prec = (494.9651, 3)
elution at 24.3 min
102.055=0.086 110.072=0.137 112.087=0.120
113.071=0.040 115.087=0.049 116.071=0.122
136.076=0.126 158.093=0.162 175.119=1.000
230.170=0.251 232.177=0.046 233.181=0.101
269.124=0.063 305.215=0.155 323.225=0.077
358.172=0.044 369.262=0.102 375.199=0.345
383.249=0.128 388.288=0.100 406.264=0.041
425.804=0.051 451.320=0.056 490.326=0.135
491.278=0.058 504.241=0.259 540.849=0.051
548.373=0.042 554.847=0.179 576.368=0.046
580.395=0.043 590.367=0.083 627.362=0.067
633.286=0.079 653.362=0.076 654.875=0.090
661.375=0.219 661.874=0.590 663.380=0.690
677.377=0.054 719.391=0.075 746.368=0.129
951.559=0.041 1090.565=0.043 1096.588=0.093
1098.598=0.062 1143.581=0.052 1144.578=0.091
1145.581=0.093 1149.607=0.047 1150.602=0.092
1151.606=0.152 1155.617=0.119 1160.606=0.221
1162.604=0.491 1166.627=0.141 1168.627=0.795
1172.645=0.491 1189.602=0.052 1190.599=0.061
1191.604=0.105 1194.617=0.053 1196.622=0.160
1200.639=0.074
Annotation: 175.12: y1 +R, 375.20: y3 +AE, 504.24: y4 +E, 633.29: y5 +E, 746.37: y6 +I, 369.26: b1 2+ +[+304.2071]-K[+304.2071], 425.80: b2 2+ +I, 490.33: b3 2+ +E, 554.85: b4 2+ +E, 590.37: b5 2+ +A, 158.09: y1-NH3, 358.17: y3-NH3, 102.06: immonium E, 112.09: immonium R-NH3, 305.22: intact tag
Suggested sequence: [+304.2071]-K[+304.2071]IEEAER (moderate) / [+304.2071]-K[+304.2071]LEEAER (very weak)
Neutral mass: 1481.873 Da

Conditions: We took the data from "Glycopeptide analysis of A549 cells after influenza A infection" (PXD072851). Recorded for this sample: organism: Homo sapiens; influenza A virus; strain: A549; material: cells; fraction: F14. Protease used: trypsin. For these spectra the fragmentation method was HCD.